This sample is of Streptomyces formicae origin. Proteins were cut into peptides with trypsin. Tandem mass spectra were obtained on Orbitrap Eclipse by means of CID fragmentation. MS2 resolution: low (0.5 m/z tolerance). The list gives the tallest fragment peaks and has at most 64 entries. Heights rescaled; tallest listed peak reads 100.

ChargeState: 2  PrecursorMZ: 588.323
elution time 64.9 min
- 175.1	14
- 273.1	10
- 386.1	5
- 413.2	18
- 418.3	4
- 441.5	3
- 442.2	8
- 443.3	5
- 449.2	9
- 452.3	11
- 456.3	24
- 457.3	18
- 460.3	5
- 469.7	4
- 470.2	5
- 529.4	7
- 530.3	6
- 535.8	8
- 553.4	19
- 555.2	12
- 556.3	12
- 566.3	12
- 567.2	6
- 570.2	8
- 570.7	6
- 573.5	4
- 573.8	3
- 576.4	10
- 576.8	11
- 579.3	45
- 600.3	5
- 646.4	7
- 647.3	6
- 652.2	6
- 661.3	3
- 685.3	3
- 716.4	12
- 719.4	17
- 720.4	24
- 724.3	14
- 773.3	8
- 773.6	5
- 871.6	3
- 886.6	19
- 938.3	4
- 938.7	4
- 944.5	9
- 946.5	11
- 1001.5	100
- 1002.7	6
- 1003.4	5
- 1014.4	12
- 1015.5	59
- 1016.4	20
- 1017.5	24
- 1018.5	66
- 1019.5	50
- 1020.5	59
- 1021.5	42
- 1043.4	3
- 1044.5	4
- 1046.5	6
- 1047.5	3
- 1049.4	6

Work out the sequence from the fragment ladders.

With m/z 588.323 and charge 2+, the precursor has a neutral mass of 1174.631 Da.

y series, read from the C-terminus, starting from water plus a proton (19.018):
y1 175.1: +156.1 = R
y? 460.3: +285.2 = maybe E + R, or V + W; order not shown
y? 724.3: +264.0 = maybe T + Y; order not shown
MH+ exceeds the last y ion by 451.3, corresponding to F with the terminal +304.21

b series, N-terminal end first, starting from the mass of a proton (1.007):
b1 452.3: +451.3 = F with the terminal +304.21
b2 553.4: +101.1 = T
b3 716.4: +163.0 = Y
b4 773.3: +56.9 = G
b5 886.6: +113.3 = L/I
b6 1001.5: +114.9 = D
Subtracting water and the last b ion from MH+: 156.1 = R

[+304.2071]-FTYGLDR, calculated mass 1174.631 Da, is the peptide that was matched. The masses do not tell L from I, so that choice is not read from the ladders.

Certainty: very high
Matched peaks: 175.1 is y1, 273.1 is y2-NH3, 386.1 is y3-NH3, 442.2 is y4-H2O, 452.3 is b1, 460.3 is y4, 553.4 is b2, 579.3 is prec-H2O^2+, 716.4 is b3, 724.3 is y6, 773.3 is b4, 886.6 is b5, 1001.5 is b6, 1002.7 is b6 M+1